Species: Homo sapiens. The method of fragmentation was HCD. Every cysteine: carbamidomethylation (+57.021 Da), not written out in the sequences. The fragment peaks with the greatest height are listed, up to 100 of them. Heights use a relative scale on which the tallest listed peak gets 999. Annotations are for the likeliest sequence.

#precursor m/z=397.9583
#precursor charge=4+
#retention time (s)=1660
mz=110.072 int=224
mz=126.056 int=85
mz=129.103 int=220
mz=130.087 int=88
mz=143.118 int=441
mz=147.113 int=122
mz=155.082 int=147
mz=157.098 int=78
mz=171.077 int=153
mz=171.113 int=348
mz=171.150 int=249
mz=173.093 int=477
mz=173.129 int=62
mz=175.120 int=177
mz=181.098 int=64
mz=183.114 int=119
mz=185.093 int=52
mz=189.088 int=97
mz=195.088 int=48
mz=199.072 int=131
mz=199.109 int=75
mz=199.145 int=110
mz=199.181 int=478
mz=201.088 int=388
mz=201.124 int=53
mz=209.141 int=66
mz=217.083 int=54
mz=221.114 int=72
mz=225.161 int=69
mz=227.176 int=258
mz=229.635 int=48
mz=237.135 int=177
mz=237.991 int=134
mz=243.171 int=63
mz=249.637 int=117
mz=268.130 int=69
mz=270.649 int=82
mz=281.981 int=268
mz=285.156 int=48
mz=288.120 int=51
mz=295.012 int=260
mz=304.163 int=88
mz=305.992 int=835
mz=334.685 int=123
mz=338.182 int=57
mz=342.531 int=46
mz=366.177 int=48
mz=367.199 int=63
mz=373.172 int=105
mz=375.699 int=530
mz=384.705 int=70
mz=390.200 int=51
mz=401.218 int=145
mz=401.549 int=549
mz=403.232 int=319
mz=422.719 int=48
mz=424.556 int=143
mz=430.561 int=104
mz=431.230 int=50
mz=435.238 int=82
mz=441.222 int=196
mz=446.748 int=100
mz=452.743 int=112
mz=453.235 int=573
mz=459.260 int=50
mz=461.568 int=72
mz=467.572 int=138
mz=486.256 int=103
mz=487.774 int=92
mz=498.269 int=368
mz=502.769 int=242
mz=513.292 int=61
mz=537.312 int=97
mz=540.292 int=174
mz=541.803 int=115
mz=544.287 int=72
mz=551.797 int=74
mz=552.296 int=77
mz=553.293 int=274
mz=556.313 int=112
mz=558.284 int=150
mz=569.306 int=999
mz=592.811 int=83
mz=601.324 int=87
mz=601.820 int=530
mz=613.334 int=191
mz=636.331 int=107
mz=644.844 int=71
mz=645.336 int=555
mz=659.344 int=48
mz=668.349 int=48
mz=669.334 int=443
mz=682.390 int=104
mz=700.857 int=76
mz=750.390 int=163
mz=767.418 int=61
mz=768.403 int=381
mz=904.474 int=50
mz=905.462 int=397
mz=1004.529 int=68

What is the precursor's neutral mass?
First m/z − 1.00728, then × 4: 1587.804 Da.

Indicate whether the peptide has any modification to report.
Yes, namely deamidation on Q13.

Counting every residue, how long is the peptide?
The peptide has 14 residues.

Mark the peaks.
y1: 175.120
y2: 304.163
y3: 441.222
y3 2+: 221.114
y4: 540.292
y4 2+: 270.649
y5: 669.334
y6: 768.403
y6 2+: 384.705
y7: 905.462
y7 2+: 453.235
y8: 1004.529
y8 2+: 502.769
y9 2+: 553.293
y10 2+: 601.820
y10 3+: 401.549
y11 2+: 645.336
y11 3+: 430.561
b2: 171.113
y6-H2O: 750.390
y6-H2O 2+: 375.699
y9-H2O 2+: 544.287
y10-H2O 2+: 592.811
y11-H2O 2+: 636.331
y12-H2O 2+: 700.857
a2: 143.118
int(SP-CO): 157.098
int(AE-CO): 173.093
int(TV-CO): 173.129
int(PT-H2O): 181.098
int(TV-H2O): 183.114
int(SP): 185.093
int(ES-CO): 189.088
int(ES-H2O): 199.072
int(PT): 199.109
int(AE): 201.088
int(TV): 201.124
int(VH-CO): 209.141
int(ES): 217.083
int(VH): 237.135
int(AES): 288.120
int(TVH): 338.182
int(HVE): 366.177
int(PTVH): 435.238
imm. H: 110.072

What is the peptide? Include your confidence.
VAESPTVHVEVHQ(deam)R [very high]

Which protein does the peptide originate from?
Pachytene checkpoint protein 2 homolog (TRIP13, Q15645), residues 15 to 28.

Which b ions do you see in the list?
b2.

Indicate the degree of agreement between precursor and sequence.
Since the calculated m/z is 397.9574, the error works out to +2.2 ppm.